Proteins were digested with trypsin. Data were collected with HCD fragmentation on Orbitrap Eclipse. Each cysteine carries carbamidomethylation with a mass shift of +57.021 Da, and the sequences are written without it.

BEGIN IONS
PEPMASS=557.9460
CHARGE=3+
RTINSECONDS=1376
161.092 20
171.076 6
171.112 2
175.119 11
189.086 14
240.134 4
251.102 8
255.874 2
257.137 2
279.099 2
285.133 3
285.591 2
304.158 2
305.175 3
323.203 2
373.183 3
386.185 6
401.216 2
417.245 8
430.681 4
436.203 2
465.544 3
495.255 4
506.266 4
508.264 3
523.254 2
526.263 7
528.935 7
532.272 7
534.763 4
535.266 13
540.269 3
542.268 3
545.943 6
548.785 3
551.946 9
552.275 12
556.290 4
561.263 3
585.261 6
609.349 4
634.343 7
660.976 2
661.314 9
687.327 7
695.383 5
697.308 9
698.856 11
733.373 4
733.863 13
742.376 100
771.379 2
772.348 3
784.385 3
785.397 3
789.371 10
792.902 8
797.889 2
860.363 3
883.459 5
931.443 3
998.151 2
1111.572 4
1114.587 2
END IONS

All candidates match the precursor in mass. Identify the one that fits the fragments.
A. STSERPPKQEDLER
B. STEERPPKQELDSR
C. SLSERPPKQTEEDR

A: STSERPPKQEDLER. The b and y ion matches total 16 for A, 4 for B and 2 for C.

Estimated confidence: high
Marked peaks: y12^2+ = 742.376 | a2 = 161.092 | b2 = 189.086 | y12-NH3^2+ = 733.863 | parent-NH3^3+ = 552.275 | y11^2+ = 698.856 | y1 = 175.119 | y6 = 789.371 | parent-H2O^3+ = 551.946 | y5 = 661.314 | y13^2+ = 792.902 | y3 = 417.245 | y13^3+ = 528.935 | y10^2+ = 634.343 | y4 = 532.272 | y6-H2O^2+ = 386.185 | b2-H2O = 171.076 | b8 = 883.459 | y9^2+ = 556.290 | b9^2+ = 506.266 | y12-H2O^2+ = 733.373 | y9 = 1111.572 | y12^3+ = 495.255 | y6-NH3 = 772.348 | b5 = 561.263 | y13-NH3^2+ = 784.385 | int(SER) = 373.183 | y2 = 304.158